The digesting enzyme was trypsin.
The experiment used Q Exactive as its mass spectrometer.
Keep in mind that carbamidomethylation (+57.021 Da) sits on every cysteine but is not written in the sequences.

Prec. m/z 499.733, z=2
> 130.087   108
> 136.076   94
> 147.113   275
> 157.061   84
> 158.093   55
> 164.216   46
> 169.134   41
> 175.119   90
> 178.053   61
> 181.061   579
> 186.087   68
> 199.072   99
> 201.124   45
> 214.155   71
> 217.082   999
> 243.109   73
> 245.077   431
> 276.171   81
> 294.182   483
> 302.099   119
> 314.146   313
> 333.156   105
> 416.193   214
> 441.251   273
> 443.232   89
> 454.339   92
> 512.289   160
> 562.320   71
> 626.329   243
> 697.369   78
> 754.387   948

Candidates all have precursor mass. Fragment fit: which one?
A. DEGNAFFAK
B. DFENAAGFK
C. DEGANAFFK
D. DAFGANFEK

Answer C: DEGANAFFK.

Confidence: very strong, 99%
Annotation:
  217.082 a2
  754.387 y7
  294.182 y2
  245.077 b2
  314.146 int GANA
  147.113 y1
  441.251 y3
  626.329 y5
  512.289 y4
  302.099 b3
  130.087 y1-NH3
  333.156 int NAF
  276.171 y2-H2O
  697.369 y6
  243.109 int GAN
  186.087 int AN
  158.093 int AN-CO